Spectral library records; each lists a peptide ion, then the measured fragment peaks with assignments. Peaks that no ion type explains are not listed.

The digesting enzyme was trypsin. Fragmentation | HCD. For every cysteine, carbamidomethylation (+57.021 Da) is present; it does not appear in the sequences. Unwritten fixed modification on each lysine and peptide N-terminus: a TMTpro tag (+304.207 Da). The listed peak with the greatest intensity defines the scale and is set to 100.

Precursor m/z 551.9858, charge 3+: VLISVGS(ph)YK
136.075; 20 Imm-Y / 159.112; 9 SV-CO internal / 187.106; 6 SV internal / 305.212; 9 tag ion / 307.693; 3 y2++ / 342.204; 9 y3-H3PO4++ / 370.715; 69 y4-H3PO4++ / 376.286; 6 a1+
404.281; 38 b1+ / 420.249; 6 y5-H3PO4++ / 451.317; 100 y1+ / 463.764; 3 y6-H3PO4++ / 489.369; 2 a2+ / 517.364; 79 b2+ / 602.453; 4 a3+ / 614.380; 18 y2+
630.448; 54 b3+ / 683.401; 12 y3-H3PO4+ / 689.484; 2 a4+ / 699.469; 57 b4-H2O+ / 717.479; 63 b4+ / 740.422; 81 y4-H3PO4+ / 781.377; 3 y3+ / 788.552; 2 a5+
798.537; 13 b5-H2O+ / 816.547; 7 b5+ / 838.398; 3 y4+ / 839.490; 7 y5-H3PO4+ / 873.568; 4 b6+ / 926.522; 8 y6-H3PO4+ / 942.589; 18 b7-H3PO4+
Confidence: 99%